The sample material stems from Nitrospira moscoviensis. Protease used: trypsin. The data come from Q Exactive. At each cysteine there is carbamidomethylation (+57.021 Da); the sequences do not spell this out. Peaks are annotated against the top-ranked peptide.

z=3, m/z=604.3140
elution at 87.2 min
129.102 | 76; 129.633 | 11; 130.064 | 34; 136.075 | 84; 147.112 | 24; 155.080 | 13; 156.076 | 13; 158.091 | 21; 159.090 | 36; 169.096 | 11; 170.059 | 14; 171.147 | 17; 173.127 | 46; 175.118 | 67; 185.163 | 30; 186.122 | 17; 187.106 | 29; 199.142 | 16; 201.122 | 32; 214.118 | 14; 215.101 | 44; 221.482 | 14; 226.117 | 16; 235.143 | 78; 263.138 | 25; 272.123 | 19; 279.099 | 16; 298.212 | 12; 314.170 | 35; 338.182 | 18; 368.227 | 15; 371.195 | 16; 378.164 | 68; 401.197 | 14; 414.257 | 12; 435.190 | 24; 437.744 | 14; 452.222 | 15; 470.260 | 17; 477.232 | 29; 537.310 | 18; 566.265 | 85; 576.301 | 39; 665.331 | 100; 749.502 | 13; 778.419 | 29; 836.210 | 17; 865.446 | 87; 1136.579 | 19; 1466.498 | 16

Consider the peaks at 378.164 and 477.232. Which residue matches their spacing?
Observed difference: 99.068. Matching residue: valine (V). Residue mass: 99.068.

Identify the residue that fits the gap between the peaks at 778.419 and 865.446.
A difference of 87.027 is observed; it matches serine (S), residue mass 87.032.

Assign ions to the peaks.
175.118  y1 +R
338.182  y2 +Y
452.222  y3 +N
566.265  y4 +N
665.331  y5 +V
778.419  y6 +L
865.446  y7 +S
1136.579  y10 +DGV
263.138  b2 +VY
378.164  b3 +D
477.232  b4 +V
576.301  b5 +V
158.091  y1-NH3
235.143  a2
169.096  internal-VS-H2O
171.147  internal-VV-CO
173.127  internal-SL-CO
186.122  internal-VN-CO
187.106  internal-VS
199.142  internal-VV
201.122  internal-SL
214.118  internal-VN
215.101  internal-DV
272.123  internal-VDG
279.099  internal-YD
298.212  internal-VVV
314.170  internal-DVV
136.075  immonium Y

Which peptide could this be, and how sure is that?
- VYDVVVDGVSLVNNYR (secure)